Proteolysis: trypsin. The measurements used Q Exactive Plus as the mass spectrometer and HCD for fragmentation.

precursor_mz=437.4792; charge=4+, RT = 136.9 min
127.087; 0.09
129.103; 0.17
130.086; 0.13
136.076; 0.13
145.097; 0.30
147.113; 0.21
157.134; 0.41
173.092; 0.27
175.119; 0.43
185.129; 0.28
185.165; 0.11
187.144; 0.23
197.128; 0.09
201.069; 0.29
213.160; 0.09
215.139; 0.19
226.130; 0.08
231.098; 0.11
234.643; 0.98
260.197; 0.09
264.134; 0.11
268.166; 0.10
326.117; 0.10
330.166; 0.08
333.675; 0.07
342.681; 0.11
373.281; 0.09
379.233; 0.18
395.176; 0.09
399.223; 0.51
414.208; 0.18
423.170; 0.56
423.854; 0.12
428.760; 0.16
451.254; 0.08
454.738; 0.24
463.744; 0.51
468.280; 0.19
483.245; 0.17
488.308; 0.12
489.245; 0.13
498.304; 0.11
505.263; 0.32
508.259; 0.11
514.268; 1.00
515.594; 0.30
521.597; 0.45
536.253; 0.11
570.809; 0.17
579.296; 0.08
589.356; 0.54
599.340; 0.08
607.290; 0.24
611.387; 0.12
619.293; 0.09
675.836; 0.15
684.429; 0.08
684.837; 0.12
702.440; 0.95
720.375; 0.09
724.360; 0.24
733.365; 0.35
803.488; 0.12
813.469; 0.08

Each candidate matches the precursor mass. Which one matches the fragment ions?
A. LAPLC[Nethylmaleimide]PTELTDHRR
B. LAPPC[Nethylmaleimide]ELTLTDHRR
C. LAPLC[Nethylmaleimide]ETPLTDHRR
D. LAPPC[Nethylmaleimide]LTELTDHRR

Select D (LAPPC[Nethylmaleimide]LTELTDHRR).

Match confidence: very high
Fragment matches: 175.119 is y1; 468.280 is y3; 234.643 is y3++; 342.681 is y5++; 399.223 is y6++; 463.744 is y7++; 514.268 is y8++; 570.809 is y9++; 684.837 is y10++; 733.365 is y11++; 489.245 is y11+++; 521.597 is y12+++; 185.129 is b2; 379.233 is b4; 607.290 is b5; 720.375 is b6; 451.254 is y3-NH3; 226.130 is y3-NH3++; 333.675 is y5-H2O++; 454.738 is y7-H2O++; 505.263 is y8-H2O++; 675.836 is y10-H2O++; 724.360 is y11-H2O++; 157.134 is a2; 579.296 is a5; 187.144 is LT-CO internal; 197.128 is LT-H2O internal; 215.139 is LT internal; 231.098 is TE internal; 326.117 is PC[Nethylmaleimide] internal; 330.166 is LTD internal; 423.170 is PPC[Nethylmaleimide] internal; 536.253 is PPC[Nethylmaleimide]L internal
Probably mixed in: ATLTDLLK (2+, m/z 437.77): 147.113 is y1; 173.092 is b2; 260.197 is y2; 373.281 is y3; 488.308 is y4; 589.356 is y5; 702.440 is y6; 803.488 is y7